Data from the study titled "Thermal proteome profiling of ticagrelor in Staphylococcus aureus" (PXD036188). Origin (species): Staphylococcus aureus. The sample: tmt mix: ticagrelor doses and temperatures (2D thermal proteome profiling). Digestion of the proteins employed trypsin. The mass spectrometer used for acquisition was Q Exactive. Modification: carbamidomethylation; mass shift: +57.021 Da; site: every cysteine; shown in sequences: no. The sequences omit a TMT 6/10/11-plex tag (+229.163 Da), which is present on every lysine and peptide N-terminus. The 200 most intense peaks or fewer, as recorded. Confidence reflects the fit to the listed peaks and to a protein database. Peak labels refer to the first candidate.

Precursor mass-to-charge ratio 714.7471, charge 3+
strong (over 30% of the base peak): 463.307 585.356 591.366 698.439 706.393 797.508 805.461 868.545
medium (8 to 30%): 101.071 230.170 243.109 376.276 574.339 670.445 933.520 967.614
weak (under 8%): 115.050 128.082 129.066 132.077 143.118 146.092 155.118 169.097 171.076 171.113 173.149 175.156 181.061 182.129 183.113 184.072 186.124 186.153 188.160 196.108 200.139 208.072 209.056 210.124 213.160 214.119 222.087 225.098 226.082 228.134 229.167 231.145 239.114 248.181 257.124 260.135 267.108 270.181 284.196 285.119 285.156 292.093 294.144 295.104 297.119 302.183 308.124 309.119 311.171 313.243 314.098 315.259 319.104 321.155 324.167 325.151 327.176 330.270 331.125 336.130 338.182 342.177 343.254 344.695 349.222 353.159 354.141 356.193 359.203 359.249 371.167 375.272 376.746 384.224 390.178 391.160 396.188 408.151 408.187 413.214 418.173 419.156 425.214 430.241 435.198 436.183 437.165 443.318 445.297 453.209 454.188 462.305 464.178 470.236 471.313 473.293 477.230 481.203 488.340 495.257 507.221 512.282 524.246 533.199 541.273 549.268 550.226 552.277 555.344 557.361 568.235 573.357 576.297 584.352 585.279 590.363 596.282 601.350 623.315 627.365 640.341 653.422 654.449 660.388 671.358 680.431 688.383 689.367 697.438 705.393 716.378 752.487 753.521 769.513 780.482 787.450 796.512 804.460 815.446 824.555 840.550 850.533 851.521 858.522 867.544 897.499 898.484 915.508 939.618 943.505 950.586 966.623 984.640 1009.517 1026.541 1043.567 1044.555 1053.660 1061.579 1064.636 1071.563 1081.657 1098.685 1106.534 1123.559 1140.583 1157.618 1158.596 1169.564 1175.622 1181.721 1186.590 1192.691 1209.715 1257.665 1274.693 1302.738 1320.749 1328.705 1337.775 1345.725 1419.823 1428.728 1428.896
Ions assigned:
* 101.071 = immonium Q
* 129.066 = GA internal
* 143.118 = VA-CO internal
* 171.113 = VA internal
* 186.124 = VN-CO internal
* 200.139 = NI-CO internal
* 213.160 = IV internal
* 214.119 = VN internal
* 228.134 = NI internal
* 230.170 = whole tag
* 243.109 = NQ internal
* 257.124 = QQ internal
* 270.181 = VAV internal
* 284.196 = IVA internal
* 285.156 = AVN internal
* 315.259 = a1
* 331.125 = DQS internal
* 342.177 = VNQ internal
* 343.254 = b1
* 344.695 = y4-H2O++
* 356.193 = QQV internal
* 359.249 = y1-NH3
* 371.167 = NQQ internal
* 376.276 = y1
* 384.224 = VAVN internal
* 413.214 = AVNQ internal
* 443.318 = a3
* 445.297 = y2-H2O
* 463.307 = y2
* 470.236 = VNQQ internal
* 471.313 = b3
* 557.361 = a4
* 573.357 = y3-H2O
* 574.339 = y3-NH3
* 585.356 = b4
* 591.366 = y3
* 670.445 = a5
* 680.431 = b5-H2O
* 688.383 = y4-H2O
* 689.367 = y4-NH3
* 698.439 = b5
* 706.393 = y4
* 769.513 = a6
* 780.482 = b6-NH3
* 787.450 = y5-H2O
* 797.508 = b6
* 805.461 = y5
* 840.550 = a7
* 850.533 = b7-H2O
* 851.521 = b7-NH3
* 868.545 = b7
* 915.508 = y6-H2O
* 933.520 = y6
* 939.618 = a8
* 950.586 = b8-NH3
* 967.614 = b8
* 1043.567 = y7-H2O
* 1044.555 = y7-NH3
* 1053.660 = a9
* 1061.579 = y7
* 1064.636 = b9-NH3
* 1081.657 = b9
* 1157.618 = y8-H2O
* 1158.596 = y8-NH3
* 1175.622 = y8
* 1181.721 = a10
* 1192.691 = b10-NH3
* 1209.715 = b10
* 1257.665 = y9-NH3
* 1274.693 = y9
* 1320.749 = b11-NH3
* 1328.705 = y10-NH3
* 1337.775 = b11
* 1345.725 = y10
* 1419.823 = b12-NH3
Candidate peptides: {"LGANIVAVNQQVDQSK": "99%"}
PTMs: only the fixed ones; Precursor mass error: -0.7 ppm; Cleavages seen: 14 of 15; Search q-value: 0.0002; Measured neutral mass: 2141.219 Da